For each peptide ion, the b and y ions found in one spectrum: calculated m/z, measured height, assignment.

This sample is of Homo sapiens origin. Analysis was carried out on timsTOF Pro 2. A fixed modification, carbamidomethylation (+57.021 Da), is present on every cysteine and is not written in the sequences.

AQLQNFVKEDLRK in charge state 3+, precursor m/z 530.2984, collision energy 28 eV
394.735	36	y6++
416.298	13	y3
517.803	62	y8++
531.325	23	y4
574.825	35	y9++
638.854	100	y10++
660.367	41	y5
695.396	85	y11++
702.357	23	b6
759.425	26	y12++
788.462	29	y6
801.425	35	b7
887.531	31	y7
1034.599	22	y8
1148.642	19	y9

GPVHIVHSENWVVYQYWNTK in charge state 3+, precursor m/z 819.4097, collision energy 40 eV
248.160	31	y2
362.203	32	y3
391.209	44	b4
504.293	27	b5
535.773	79	b10++
548.283	47	y4
600.806	46	y9++
603.361	34	b6
628.812	100	b11++
678.346	41	b12++
711.346	41	y5
727.881	29	b13++
740.420	26	b7
750.867	9	y11++
809.412	35	b14++
827.452	32	b8
839.405	23	y6
873.442	37	b15++
954.973	36	b16++
956.495	4	b9
1002.468	45	y7
1070.538	26	b10
1101.536	26	y8
1102.040	37	y17++
1200.605	42	y9
1256.617	14	b11
1355.686	18	b12
1386.684	5	y10
1454.754	9	b13
1500.727	10	y11
1629.770	4	y12

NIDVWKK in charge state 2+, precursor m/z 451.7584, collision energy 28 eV
275.208	54	y2
461.287	46	y3
560.355	68	y4
628.309	23	b5
675.382	100	y5
788.466	20	y6

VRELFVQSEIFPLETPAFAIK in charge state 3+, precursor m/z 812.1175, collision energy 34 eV
543.813	23	y10++
544.790	68	b9++
601.332	100	b10++
617.348	55	y11++
674.867	84	b11++
844.456	47	b14++
872.499	50	b7
876.483	59	y8
895.490	57	y16++
1086.619	55	y10
1088.573	7	b9
1201.658	43	b10
1233.688	41	y11
1348.726	31	b11

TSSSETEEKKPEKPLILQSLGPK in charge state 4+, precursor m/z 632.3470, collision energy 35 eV
244.166	40	y2
301.187	63	y3
371.727	100	y7++
492.194	46	b5
501.303	59	y5
533.337	86	y10++
597.384	81	y11++
629.362	48	y6
710.432	86	y13++
742.446	62	y7
774.480	62	y14++
855.530	86	y8
903.048	86	y16++
968.614	46	y9
1018.094	66	y18++
1065.667	77	y10
1082.615	72	y19++
1126.131	44	y20++
1193.762	42	y11
1419.857	45	y13

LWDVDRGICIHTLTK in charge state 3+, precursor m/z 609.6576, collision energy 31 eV
300.171	13	b2
300.179	36	y5++
361.245	10	y3
415.198	15	b3
462.292	32	y4
558.269	21	b9++
599.351	23	y5
599.840	26	y10++
657.353	19	y11++
683.340	21	b11++
706.888	29	y12++
712.435	22	y6
733.864	35	b12++
764.401	88	y13++
785.394	22	b6
840.930	3	b14++
857.441	100	y14++
872.466	24	y7
955.500	15	b8
1042.571	13	y9
1115.530	19	b9

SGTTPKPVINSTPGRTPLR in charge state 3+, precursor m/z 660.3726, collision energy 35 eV
444.209	50	b5
486.303	37	y4
572.304	54	b6
704.407	100	y13++
768.425	25	b8
768.454	32	y14++
796.479	13	y7
816.981	75	y15++
867.505	43	y16++
902.999	41	b18++
1183.632	20	b12
1211.686	26	y11

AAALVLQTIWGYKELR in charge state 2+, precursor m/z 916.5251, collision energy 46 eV
288.203	24	y2
327.203	28	b4
417.246	17	y3
426.271	39	b5
539.355	34	b6
545.341	100	y4
667.414	21	b7
708.404	37	y5
765.425	60	y6
768.461	12	b8
881.545	13	b9
951.505	10	y7
1064.589	22	y8
1067.625	36	b10
1124.646	21	b11
1165.636	36	y9
1293.695	55	y10
1406.779	19	y11
1505.848	21	y12
1544.847	4	b14

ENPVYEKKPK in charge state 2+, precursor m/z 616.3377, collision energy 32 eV
244.093	55	b2
341.146	100	b3
372.261	52	y3
500.355	55	y4
603.277	54	b5
629.398	24	y5
732.320	51	b6
792.461	44	y6
891.530	63	y7
988.510	20	b8
988.583	39	y8

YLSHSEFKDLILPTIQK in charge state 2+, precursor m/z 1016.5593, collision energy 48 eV
501.246	62	b4
586.356	45	y5
588.278	44	b5
699.440	72	y6
717.320	73	b6
864.389	71	b7
925.608	34	y8
992.484	100	b8
1040.635	51	y9
1107.510	37	b9
1168.730	66	y10
1315.798	40	y11
1333.679	49	b11
1444.841	22	y12
1446.763	37	b12
1531.873	36	y13